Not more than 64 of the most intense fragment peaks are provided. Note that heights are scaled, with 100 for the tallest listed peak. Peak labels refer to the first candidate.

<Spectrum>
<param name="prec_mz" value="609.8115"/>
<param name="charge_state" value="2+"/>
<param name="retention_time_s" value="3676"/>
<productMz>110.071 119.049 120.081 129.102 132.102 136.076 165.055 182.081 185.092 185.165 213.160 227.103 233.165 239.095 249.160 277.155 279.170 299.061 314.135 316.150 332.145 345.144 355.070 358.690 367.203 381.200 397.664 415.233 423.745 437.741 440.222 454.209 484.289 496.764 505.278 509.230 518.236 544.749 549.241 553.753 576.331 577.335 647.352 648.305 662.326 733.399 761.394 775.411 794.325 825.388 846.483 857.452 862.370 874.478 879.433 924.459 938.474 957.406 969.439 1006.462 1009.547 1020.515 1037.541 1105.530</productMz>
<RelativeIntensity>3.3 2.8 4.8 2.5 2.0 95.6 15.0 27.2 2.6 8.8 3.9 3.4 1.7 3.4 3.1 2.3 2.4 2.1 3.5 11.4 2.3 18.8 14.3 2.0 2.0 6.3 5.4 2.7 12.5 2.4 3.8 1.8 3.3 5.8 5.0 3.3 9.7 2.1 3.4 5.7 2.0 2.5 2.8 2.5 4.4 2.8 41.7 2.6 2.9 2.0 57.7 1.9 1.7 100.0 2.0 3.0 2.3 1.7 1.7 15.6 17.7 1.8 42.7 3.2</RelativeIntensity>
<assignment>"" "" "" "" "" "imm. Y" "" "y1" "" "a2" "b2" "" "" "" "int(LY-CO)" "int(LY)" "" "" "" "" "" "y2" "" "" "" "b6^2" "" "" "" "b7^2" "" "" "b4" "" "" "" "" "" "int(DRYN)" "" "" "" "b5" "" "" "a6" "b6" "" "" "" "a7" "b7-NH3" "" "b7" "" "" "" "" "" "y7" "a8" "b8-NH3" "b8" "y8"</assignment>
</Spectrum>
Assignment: LVDRYNLYY
Estimated confidence: firm, 99%
Modified residues: none | Formula: C58H83N13O16 | Calculated monoisotopic mass: 1217.6081 Da | Mass error: +0.3 ppm | Bond coverage: 7 of 8 | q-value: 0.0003 | Protein: Mechanosensitive cation channel TMEM63B (TMEM63B, Q5T3F8) | Residues: 657-665 | Neutral mass: 1217.608 Da

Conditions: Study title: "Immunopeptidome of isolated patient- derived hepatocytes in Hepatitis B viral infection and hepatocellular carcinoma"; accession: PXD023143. The sample material stems from Homo sapiens. Sample conditions: extract: HLA-I bound peptides (immunoprecipitation). No protease digestion was performed before the peptides were measured. Run on Orbitrap Fusion Lumos, fragmented with HCD.